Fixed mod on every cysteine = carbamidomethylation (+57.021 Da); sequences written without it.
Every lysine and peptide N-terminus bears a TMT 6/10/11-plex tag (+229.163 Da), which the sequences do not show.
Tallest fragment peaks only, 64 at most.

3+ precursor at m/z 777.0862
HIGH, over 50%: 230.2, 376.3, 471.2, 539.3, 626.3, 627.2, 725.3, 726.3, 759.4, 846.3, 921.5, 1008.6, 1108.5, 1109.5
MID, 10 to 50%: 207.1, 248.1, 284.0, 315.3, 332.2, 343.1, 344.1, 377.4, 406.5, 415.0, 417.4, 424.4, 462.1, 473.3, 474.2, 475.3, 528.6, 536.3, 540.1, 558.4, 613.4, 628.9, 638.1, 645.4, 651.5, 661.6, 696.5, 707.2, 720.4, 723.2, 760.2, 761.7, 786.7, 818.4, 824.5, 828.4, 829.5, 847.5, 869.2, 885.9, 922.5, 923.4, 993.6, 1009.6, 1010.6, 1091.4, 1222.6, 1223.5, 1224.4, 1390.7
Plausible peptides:
1. IQSSNSFDNVSPVVSYK - 99%
Molecular formula: C98[13C]8H167N23[15N]2O33; Matched intensity: 53%; Bond coverage: 15 of 16; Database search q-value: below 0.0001; Protein: Integrin alpha-V (Itgav, P43406); Position in protein: 747-763; Taxon: Mus musculus
Interpreted peaks: 315.3 = a1+, 343.1 = b1+, 376.3 = y1+, 377.4 = y1+ iso1, 471.2 = b2+, 539.3 = y2+, 558.4 = b3+, 626.3 = y3+, 645.4 = b4+, 661.6 = b10++, 725.3 = y4+, 759.4 = b5+, 760.2 = b5+ iso1, 824.5 = y5+, 828.4 = b6-H2O+, 921.5 = y6+, 922.5 = y6+ iso1, 993.6 = b7+, 1008.6 = y7+, 1009.6 = y7+ iso1, 1108.5 = b8+, 1109.5 = b8+ iso1, 1222.6 = b9+, 1223.5 = b9+ iso1, 1390.7 = b11-H2O+

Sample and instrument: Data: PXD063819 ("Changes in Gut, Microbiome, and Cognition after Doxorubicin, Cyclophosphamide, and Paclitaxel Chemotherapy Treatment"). The sample comes from Mus musculus. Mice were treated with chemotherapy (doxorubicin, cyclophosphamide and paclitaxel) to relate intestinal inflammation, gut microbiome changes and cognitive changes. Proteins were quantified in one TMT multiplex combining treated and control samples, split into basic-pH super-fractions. The protease here was trypsin. Data were collected on Orbitrap Eclipse. The fragment scans are low resolution (about ±0.5 m/z).